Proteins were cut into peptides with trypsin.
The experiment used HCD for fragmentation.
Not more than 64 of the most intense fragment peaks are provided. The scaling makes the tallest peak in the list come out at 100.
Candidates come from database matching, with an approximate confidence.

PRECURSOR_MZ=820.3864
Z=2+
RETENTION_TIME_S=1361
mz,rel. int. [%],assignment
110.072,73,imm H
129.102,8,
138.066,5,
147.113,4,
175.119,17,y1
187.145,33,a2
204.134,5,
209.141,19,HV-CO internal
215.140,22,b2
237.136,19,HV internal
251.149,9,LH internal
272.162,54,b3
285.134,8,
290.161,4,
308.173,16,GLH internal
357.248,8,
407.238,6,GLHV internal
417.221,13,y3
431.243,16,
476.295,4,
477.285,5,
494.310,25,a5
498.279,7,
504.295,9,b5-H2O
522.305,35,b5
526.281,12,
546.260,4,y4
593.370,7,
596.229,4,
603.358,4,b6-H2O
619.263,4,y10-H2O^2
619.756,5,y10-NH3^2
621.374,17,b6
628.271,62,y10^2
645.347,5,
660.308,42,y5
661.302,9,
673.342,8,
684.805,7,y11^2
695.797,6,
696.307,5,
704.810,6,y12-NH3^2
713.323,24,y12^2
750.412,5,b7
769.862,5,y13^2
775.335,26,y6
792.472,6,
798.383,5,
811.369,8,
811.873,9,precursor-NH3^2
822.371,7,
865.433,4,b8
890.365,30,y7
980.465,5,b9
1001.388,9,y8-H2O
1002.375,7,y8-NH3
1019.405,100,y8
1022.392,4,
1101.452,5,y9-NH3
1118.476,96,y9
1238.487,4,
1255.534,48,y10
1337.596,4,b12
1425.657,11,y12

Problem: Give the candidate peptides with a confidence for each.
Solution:
#1 TLGLHVEDDNENQR (firm, 99%)